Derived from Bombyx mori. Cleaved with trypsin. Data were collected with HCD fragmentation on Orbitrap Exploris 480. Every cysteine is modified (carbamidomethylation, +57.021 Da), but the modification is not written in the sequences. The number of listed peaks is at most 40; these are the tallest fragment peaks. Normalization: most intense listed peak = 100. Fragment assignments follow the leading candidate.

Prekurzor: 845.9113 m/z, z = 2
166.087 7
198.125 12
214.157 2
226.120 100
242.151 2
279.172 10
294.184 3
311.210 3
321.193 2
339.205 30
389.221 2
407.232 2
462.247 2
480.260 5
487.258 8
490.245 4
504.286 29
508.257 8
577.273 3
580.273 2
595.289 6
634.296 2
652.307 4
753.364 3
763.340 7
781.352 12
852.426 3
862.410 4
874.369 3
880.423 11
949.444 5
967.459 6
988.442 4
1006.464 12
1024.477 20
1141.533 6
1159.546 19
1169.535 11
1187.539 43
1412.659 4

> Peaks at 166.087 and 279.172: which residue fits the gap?
Between the peaks lies a gap of 113.085, matching leucine or isoleucine (L/I), for which the residue mass is 113.084.

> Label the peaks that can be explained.
166.087 -> y1, 198.125 -> PQ-CO internal, 214.157 -> QL-CO internal, 226.120 -> PQ internal, 242.151 -> QL internal, 279.172 -> y2, 339.205 -> PQL internal, 389.221 -> y3-H2O, 407.232 -> y3, 480.260 -> a5, 487.258 -> y4-NH3, 490.245 -> b5-H2O, 504.286 -> y4, 508.257 -> b5, 577.273 -> b6-H2O, 595.289 -> b6, 634.296 -> b7-H2O, 652.307 -> b7, 763.340 -> b8-H2O, 781.352 -> b8, 852.426 -> a9, 862.410 -> b9-H2O, 880.423 -> b9, 949.444 -> b10-H2O, 967.459 -> b10, 1006.464 -> b11-H2O, 1024.477 -> b11, 1159.546 -> a12, 1169.535 -> b12-H2O, 1187.539 -> b12, 1412.659 -> b14

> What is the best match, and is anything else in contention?
EALGHSGEVSGYPQLF (prob. 0.99)

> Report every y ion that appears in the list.
y1, y2, y3 and y4.

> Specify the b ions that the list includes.
b5, b6, b7, b8, b9, b10, b11, b12 and b14.